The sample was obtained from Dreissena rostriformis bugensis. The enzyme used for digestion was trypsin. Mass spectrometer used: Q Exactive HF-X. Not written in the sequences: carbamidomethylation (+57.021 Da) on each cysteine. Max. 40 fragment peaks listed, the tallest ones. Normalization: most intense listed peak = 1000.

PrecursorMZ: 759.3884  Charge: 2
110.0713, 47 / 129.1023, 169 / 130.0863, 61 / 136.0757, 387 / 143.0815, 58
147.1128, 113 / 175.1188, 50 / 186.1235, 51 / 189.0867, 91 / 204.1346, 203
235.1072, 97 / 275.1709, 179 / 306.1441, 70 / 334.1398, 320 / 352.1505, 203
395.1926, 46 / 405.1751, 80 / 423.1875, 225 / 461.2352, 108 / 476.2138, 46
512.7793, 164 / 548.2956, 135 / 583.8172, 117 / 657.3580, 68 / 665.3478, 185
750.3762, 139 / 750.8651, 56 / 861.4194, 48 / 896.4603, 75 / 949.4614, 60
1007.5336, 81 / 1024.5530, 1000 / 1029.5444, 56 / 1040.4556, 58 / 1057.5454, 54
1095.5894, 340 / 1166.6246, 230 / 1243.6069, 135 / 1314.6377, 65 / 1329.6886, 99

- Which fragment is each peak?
  129.1023 y1-H2O | 130.0863 y1-NH3 | 136.0757 imm(Y) | 143.0815 int AA | 147.1128 y1 | 186.1235 y2-H2O | 189.0867 b2 | 204.1346 y2 | 235.1072 int YA | 275.1709 y3 | 306.1441 int YAA | 334.1398 b3-H2O | 352.1505 b3 | 395.1926 a4 | 405.1751 b4-H2O | 423.1875 b4 | 461.2352 y5 | 476.2138 b5-H2O | 512.7793 y10 2+ | 548.2956 y11 2+ | 583.8172 y12 2+ | 657.3580 y7 | 665.3478 y13 2+ | 750.3762 prec-H2O 2+ | 861.4194 b8 | 1007.5336 y10-NH3 | 1024.5530 y10 | 1029.5444 a10 | 1057.5454 b10 | 1095.5894 y11 | 1166.6246 y12 | 1243.6069 b12 | 1314.6377 b13 | 1329.6886 y13

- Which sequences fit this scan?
  STYAAPNRPVGEAGK
How sure: 0.99
Next best: none in contention

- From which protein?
  IF rod domain-containing protein (DPMN_148572, A0A9D4FB47, Dreissena polymorpha), residues 51 to 65.